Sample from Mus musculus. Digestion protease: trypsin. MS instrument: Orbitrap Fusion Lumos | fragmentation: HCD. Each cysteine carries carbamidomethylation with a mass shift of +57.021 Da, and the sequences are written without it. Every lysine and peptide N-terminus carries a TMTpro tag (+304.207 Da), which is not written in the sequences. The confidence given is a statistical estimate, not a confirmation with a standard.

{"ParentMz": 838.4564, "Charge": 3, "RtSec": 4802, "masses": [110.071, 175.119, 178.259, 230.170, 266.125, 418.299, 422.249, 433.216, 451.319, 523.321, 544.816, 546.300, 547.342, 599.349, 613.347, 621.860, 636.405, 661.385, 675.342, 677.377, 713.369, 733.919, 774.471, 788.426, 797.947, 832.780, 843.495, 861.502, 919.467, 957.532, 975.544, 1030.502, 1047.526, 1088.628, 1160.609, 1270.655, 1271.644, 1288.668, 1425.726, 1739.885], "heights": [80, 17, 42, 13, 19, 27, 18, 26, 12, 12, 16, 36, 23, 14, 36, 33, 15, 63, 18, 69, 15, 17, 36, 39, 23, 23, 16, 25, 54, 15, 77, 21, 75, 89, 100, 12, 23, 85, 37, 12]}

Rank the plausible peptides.
IENISNLHQLQMLELGSNR - 99%

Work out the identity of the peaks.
[(175.12, "y1"), (433.22, "y4"), (546.30, "y5"), (675.34, "y6"), (788.43, "y7"), (919.47, "y8"), (1047.53, "y9"), (1160.61, "y10"), (1288.67, "y11"), (1425.73, "y12"), (713.37, "y12^2"), (1739.89, "y15"), (418.30, "b1"), (547.34, "b2"), (661.39, "b3"), (774.47, "b4"), (861.50, "b5"), (975.54, "b6"), (1088.63, "b7"), (613.35, "b8^2"), (677.38, "b9^2"), (733.92, "b10^2"), (797.95, "b11^2"), (1030.50, "y9-NH3"), (1270.66, "y11-H2O"), (1271.64, "y11-NH3"), (843.50, "b5-H2O"), (957.53, "b6-H2O"), (832.78, "precursor-NH3^3"), (266.13, "int. HQ"), (110.07, "imm H")]

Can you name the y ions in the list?
y1, y4, y5, y6, y7, y8, y9, y10, y11, y12 and y15.

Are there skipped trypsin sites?
No, none.